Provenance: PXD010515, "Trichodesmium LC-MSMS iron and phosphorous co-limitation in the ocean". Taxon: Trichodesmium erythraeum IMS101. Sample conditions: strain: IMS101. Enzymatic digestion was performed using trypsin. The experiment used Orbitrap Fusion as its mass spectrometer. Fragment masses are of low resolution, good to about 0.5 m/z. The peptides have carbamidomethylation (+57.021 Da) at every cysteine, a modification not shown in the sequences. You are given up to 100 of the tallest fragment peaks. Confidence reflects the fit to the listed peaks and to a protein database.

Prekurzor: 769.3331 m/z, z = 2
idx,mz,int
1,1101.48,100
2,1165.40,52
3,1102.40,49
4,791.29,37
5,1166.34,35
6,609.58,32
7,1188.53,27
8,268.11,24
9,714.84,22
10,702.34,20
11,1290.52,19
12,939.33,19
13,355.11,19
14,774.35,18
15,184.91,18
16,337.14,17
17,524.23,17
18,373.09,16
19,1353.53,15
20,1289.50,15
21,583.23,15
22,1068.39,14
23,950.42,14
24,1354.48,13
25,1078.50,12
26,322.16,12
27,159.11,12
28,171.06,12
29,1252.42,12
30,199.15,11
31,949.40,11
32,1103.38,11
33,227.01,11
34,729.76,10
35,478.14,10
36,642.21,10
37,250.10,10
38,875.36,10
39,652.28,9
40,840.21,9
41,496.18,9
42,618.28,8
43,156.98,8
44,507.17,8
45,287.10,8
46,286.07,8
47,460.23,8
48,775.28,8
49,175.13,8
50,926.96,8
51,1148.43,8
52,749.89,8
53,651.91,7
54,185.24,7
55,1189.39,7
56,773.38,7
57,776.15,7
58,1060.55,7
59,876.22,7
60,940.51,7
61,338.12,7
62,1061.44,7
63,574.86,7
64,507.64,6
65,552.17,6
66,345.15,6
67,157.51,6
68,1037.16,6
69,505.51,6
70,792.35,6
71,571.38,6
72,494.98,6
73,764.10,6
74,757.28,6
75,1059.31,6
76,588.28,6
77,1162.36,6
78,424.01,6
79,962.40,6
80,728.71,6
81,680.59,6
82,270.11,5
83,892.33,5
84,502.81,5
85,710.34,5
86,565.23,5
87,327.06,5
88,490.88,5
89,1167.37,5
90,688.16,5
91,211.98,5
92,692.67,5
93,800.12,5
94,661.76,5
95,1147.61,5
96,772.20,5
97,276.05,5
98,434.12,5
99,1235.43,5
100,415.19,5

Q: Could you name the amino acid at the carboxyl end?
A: R (arginine).

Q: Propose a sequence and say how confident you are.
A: SPTSPETWQM[+15.9949]SDR
Assignment confidence: high, 99%

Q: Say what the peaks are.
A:
  175.13 y1 +R
  524.23 y4 +M[+15.9949]SD
  652.28 y5 +Q
  939.33 y7 +TW
  1068.39 y8 +E
  1165.40 y9 +P
  583.23 y9++
  1252.42 y10 +S
  1353.53 y11 +T
  184.91 b2 +SP
  286.07 b3 +T
  373.09 b4 +S
  507.17 y4-NH3
  1148.43 y9-NH3
  1235.43 y10-NH3
  268.11 b3-H2O
  355.11 b4-H2O
  345.15 a4
  156.98 a2 or y1-H2O
  159.11 immonium W
  940.51 y7 M+1
  1166.34 y9 M+1
  1354.48 y11 M+1

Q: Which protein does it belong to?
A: AMP-dependent synthetase and ligase (Tery_1829, Q114I9), residues 7 to 19.

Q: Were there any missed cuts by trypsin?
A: Zero.